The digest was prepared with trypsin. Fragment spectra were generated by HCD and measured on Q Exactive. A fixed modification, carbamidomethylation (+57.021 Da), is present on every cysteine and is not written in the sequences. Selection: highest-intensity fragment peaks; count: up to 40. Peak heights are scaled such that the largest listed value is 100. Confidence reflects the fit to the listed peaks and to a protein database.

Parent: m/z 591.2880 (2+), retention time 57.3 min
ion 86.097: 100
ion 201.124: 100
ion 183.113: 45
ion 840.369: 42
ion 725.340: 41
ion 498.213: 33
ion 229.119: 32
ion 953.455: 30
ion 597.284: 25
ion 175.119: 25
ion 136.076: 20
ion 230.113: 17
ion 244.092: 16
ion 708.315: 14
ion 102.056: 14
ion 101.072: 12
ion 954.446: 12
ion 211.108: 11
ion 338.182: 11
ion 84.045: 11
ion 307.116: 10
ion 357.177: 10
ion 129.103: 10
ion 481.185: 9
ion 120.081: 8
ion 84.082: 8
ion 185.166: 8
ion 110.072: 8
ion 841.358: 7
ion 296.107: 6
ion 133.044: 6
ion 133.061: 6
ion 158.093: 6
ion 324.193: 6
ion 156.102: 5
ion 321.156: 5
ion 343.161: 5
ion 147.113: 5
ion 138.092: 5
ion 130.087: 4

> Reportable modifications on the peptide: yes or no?
No, nothing to report.

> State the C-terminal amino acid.
Arginine (R).

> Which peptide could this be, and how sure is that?
EVLDQVCYR
How sure: high

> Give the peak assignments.
84.045 = Imm-E-H2O, 86.097 = Imm-L/I, 101.072 = Imm-Q, 102.056 = a1+, 133.044 = Imm-C(cam), 136.076 = Imm-Y, 158.093 = y1-NH3+, 175.119 = y1+, 201.124 = a2+, 211.108 = b2-H2O+, 229.119 = b2+, 244.092 = int. DQ, 321.156 = y2-NH3+, 324.193 = b3-H2O+, 338.182 = y2+, 343.161 = int. DQV, 357.177 = int. LDQ, 481.185 = y3-NH3+, 498.213 = y3+, 597.284 = y4+, 708.315 = y5-NH3+, 725.340 = y5+, 840.369 = y6+, 953.455 = y7+

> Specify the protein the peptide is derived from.
Splicing factor 3A subunit 1 (SF3A1, Q15459), residues 238 to 246.

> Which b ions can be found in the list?
b2.